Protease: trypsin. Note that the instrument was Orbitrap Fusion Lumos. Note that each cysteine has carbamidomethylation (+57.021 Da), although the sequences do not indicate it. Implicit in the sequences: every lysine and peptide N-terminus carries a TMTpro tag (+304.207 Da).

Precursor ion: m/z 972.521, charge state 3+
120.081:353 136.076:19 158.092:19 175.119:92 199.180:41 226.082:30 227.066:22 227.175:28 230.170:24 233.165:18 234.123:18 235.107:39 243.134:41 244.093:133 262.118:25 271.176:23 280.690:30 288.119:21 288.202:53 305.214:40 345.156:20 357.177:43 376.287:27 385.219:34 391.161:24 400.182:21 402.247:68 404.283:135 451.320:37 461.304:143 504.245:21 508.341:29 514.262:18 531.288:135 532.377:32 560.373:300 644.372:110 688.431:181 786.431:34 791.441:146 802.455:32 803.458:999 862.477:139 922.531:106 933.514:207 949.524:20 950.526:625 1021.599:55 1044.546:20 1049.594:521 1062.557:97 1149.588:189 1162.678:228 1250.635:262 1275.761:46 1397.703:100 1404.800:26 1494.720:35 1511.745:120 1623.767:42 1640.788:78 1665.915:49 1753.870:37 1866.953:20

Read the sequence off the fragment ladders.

Since the precursor at m/z 972.521 has charge 3+, its neutral mass is 2914.541 Da.

The y ladder begins at 19.018 (water plus a proton) and is read from the C-terminus:
y1 175.119: +156.101 = R
y2 288.202: +113.083 = L/I
y3 402.247: +114.045 = N
y4 531.288: +129.041 = E
y5 644.372: +113.084 = L/I
y6 791.441: +147.069 = F
y7 862.477: +71.036 = A
y8 933.514: +71.037 = A
y9 1062.557: +129.043 = E
y10 1149.588: +87.031 = S
y11 1250.635: +101.047 = T
y12 1397.703: +147.068 = F
y13 1511.745: +114.042 = N
y14 1640.788: +129.043 = E
y15 1753.870: +113.082 = L/I
y16 1866.953: +113.083 = L/I
From the final y ion to the whole peptide (MH+): 1048.60 = an open gap

From the N-terminus, the b series, with one proton (1.007) as its origin:
b1 404.283: +403.276 = V with the terminal +304.21
b2 461.304: +57.021 = G
b3 560.373: +99.069 = V
b4 688.431: +128.058 = Q
b5 803.458: +115.027 = D
b6 950.526: +147.068 = F
b7 1049.594: +99.068 = V
b8 1162.678: +113.084 = L/I
b9 1275.761: +113.083 = L/I
b10 1404.800: +129.039 = E
b12 1665.915: +261.115 = a gap that may be F + N (this step gives no order)

Matched peptide: VGVQDFVLLENFTSEAAFIENLR. Calculated mass: 2914.540 Da. The mass differences alone cannot distinguish L from I.

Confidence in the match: almost certain, 99%
Fragment ions: y1 at 175.119, y2 at 288.202, y3 at 402.247, y4 at 531.288, y5 at 644.372, y6 at 791.441, y7 at 862.477, y8 at 933.514, y9 at 1062.557, y10 at 1149.588, y11 at 1250.635, y12 at 1397.703, y13 at 1511.745, y14 at 1640.788, y15 at 1753.870, y16 at 1866.953, b1 at 404.283, b2 at 461.304, b3 at 560.373, b4 at 688.431, b5 at 803.458, b6 at 950.526, b7 at 1049.594, b8 at 1162.678, b9 at 1275.761, b10 at 1404.800, b12 at 1665.915, y1-NH3 at 158.092, y2-NH3 at 271.176, y3-NH3 at 385.219, y4-NH3 at 514.262, y9-H2O at 1044.546, y13-NH3 at 1494.720, y14-NH3 at 1623.767, b5-NH3 at 786.431, a1 at 376.287, a3 at 532.377, a6 at 922.531, a7 at 1021.599, internal LL-CO at 199.180, internal LL at 227.175, internal NF-CO at 234.123, internal LE at 243.134, internal QD at 244.093, internal NF at 262.118, internal SEA at 288.119, internal LEN at 357.177, internal QDF at 391.161, internal GVQD at 400.182, internal LENF at 504.245, imm F at 120.081, tag ion at 305.214